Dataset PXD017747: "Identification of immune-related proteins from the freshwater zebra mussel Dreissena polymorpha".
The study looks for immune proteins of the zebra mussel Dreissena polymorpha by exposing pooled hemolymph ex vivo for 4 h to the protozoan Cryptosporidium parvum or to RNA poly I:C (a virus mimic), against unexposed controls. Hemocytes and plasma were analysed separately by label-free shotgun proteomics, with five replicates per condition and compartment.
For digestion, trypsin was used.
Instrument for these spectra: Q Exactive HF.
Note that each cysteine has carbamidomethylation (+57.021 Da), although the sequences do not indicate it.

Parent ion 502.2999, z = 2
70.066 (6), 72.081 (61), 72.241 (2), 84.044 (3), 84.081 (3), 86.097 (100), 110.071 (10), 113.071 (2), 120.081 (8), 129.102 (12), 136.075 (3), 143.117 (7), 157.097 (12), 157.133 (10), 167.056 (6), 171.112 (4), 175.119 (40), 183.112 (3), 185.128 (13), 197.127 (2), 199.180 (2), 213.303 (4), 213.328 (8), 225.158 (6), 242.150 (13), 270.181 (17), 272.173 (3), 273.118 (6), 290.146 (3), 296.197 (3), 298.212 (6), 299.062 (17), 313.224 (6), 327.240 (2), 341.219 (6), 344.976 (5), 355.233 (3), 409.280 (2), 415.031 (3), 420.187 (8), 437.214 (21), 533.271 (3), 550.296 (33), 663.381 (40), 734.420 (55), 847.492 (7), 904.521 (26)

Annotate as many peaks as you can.
175.119 [y1 +R]; 290.146 [y2 +D]; 437.214 [y3 +F]; 550.296 [y4 +L]; 663.381 [y5 +L]; 734.420 [y6 +A]; 904.521 [y8 +GL]; 157.097 [b2 +VG]; 270.181 [b3 +L]; 341.219 [b4 +A]; 273.118 [y2-NH3]; 420.187 [y3-NH3]; 533.271 [y4-NH3]; 129.102 [a2]; 313.224 [a4]; 143.117 [internal GL-CO]; 157.133 [internal LA-CO]; 171.112 [internal GL]; 185.128 [internal LA]; 242.150 [internal GLA]; 298.212 [internal LAL]; 355.233 [internal GLAL]; 72.081 [V immonium]; 86.097 [L/I immonium]; 120.081 [F immonium]

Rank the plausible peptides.
VGLALLFDR (99%)

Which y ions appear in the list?
y1, y2, y3, y4, y5, y6 and y8.